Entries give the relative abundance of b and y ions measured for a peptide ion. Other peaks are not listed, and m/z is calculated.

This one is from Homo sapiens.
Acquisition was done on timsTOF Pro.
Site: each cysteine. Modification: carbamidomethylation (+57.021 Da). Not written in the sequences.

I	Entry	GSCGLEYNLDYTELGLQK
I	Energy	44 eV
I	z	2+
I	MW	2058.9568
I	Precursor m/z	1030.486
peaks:
445.277	503 <y4>,
475.197	420 <b5>,
558.361	427 <y5>,
604.240	427 <b6>,
687.404	413 <y6>,
788.451	999 <y7>,
881.346	434 <b8>,
951.515	517 <y8>,
1066.542	723 <y9>,
1456.732	62 <y12>
//

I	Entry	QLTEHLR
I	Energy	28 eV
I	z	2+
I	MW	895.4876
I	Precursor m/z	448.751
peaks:
288.203	380 <y2>,
425.262	333 <y3>,
554.305	856 <y4>,
655.352	999 <y5>,
768.436	592 <y6>
//

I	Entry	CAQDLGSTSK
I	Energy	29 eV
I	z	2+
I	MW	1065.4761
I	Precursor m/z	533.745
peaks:
232.075	579 <b2>,
335.193	833 <y3>,
360.134	753 <b3>,
475.161	999 <b4>,
479.246	789 <y5>,
588.245	630 <b5>,
592.330	362 <y6>,
707.357	478 <y7>,
835.416	565 <y8>,
906.453	463 <y9>
//

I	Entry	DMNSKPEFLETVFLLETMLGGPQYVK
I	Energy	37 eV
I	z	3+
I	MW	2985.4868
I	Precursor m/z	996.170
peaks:
246.181	884 <y2>,
409.245	420 <y3>,
691.377	480 <y6>,
696.329	686 <b12++>,
748.399	701 <y7>,
769.863	541 <b13++>,
826.405	694 <b14++>,
861.483	366 <y8>,
882.948	579 <b15++>,
992.523	625 <y9>,
1063.513	999 <b18++>,
1093.571	671 <y10>,
1148.566	480 <b20++>,
1191.535	496 <b10>,
1222.614	221 <y11>,
1391.651	244 <b12>
//

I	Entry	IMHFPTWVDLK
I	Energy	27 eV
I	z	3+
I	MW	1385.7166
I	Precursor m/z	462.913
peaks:
245.132	202 <b2>,
260.197	417 <y2>,
375.224	638 <y3>,
382.191	999 <b3>,
474.292	277 <y4>,
529.259	292 <b4>,
626.312	100 <b5>,
660.372	180 <y5>,
727.360	31 <b6>,
761.419	143 <y6>,
858.472	143 <y7>,
913.439	246 <b7>
//

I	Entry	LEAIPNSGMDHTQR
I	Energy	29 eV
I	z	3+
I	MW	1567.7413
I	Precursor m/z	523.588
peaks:
243.134	394 <b2>,
314.171	856 <b3>,
404.225	389 <y3>,
466.206	342 <y8++>,
523.228	605 <y9++>,
541.284	424 <y4>,
571.754	731 <y10++>,
656.311	999 <y5>,
663.815	108 <y12++>,
787.352	303 <y6>,
844.373	493 <y7>,
931.405	415 <y8>,
1045.448	285 <y9>,
1142.501	476 <y10>
//